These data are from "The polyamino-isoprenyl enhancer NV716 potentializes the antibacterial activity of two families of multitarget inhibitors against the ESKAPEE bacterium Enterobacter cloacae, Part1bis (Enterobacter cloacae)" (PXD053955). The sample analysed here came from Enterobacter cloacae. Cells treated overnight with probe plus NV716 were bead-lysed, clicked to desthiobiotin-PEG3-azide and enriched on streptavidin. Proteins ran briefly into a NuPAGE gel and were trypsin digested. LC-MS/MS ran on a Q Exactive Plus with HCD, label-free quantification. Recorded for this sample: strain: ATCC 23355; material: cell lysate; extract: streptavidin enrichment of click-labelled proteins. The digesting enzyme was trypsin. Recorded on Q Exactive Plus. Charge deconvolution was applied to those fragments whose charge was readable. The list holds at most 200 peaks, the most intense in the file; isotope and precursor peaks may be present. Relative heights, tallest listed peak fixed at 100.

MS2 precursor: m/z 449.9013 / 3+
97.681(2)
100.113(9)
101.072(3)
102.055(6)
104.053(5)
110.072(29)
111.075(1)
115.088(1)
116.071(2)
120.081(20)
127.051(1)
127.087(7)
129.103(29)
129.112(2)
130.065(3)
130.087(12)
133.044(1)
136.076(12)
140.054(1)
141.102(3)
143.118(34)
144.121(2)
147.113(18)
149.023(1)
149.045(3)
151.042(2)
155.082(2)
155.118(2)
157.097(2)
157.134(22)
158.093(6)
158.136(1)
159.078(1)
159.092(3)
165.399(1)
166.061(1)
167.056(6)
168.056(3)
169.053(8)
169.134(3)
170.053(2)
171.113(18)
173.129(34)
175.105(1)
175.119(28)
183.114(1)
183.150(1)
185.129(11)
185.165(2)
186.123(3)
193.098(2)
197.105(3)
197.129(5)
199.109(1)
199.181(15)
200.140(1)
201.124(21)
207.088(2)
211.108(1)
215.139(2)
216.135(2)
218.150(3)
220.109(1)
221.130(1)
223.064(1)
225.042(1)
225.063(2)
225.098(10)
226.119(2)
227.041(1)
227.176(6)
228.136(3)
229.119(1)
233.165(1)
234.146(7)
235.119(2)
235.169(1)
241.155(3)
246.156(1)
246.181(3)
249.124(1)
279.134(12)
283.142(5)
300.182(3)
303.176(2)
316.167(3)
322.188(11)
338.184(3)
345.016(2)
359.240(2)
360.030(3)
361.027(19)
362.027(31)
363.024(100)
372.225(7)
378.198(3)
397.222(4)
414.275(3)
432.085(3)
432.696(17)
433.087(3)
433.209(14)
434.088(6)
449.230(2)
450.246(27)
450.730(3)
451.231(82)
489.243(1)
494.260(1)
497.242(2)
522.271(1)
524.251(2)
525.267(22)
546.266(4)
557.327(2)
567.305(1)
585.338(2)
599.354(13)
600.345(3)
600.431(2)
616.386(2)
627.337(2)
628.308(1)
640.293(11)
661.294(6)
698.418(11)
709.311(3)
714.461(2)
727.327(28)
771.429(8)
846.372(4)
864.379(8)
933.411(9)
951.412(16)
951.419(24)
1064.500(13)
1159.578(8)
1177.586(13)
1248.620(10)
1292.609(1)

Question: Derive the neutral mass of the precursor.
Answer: Take the m/z, subtract 1.00728, multiply what remains by 3, and you get 1346.682 Da.

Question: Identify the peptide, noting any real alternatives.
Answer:
#1 VALLSHSN[Deamidated]FGSSK | 0.99

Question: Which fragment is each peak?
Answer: 110.072 immonium H, 111.075 immonium H 13C, 120.081 immonium F, 129.103 y1-H2O, 130.087 y1-NH3, 143.118 a2, 144.121 a2 13C, 147.113 y1, 171.113 b2, 216.135 y2-H2O, 234.146 y2, 338.184 internal LSH, 378.198 y4, 432.696 y8 2+, 525.267 y5, 640.293 y6, 709.311 y7-H2O, 727.327 y7, 846.372 y8-H2O, 864.379 y8, 933.411 y9-H2O, 951.419 y9, 1064.500 y10, 1159.578 y11-H2O, 1177.586 y11, 1248.620 y12